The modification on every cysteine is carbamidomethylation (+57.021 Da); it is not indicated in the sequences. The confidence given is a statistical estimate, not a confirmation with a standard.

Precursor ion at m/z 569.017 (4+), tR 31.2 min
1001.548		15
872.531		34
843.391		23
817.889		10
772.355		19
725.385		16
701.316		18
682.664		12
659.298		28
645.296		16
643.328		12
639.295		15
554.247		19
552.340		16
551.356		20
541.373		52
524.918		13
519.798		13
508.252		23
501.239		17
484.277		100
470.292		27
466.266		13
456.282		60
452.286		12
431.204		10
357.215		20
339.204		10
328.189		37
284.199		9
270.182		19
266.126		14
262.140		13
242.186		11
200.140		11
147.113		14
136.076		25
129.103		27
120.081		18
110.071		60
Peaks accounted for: y1 at 147.113; y2 at 262.140; y4 at 554.247; y5 at 701.316; y6 at 772.355; y7 at 843.391; y14^2+ at 817.889; b2 at 266.126; b4 at 508.252; b5 at 639.295; b11^2+ at 659.298; b13^3+ at 501.239; b14^3+ at 524.918; y1-18 at 129.103; imm H at 110.071; imm F at 120.081; imm Y at 136.076
Possible peptides:
1. HQLEMPGHYSHLAAFYEDK	very strong, 99%
Mods: none | Elemental formula: C103H145N27O30S | Intensity explained: 39% | Backbone bonds with an ion: 10 of 18 | Precursor neutral mass: 2272.039 Da | Stretches of unproven order: H1-Q2, L3-E4, P6-H11, Y16-E17

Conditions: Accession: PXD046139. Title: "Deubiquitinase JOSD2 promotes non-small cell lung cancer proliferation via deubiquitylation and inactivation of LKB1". Species: Homo sapiens. The study asks how the deubiquitinase JOSD2 promotes non-small cell lung cancer growth, and it identifies LKB1 as a substrate whose kinase activity JOSD2 suppresses. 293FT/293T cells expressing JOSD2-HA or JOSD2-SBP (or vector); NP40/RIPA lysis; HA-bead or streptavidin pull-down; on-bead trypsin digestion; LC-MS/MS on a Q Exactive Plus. Sample conditions: material: cell lysate affinity pull-down. enzyme=trypsin. Instrument and fragmentation method: Q Exactive Plus, HCD.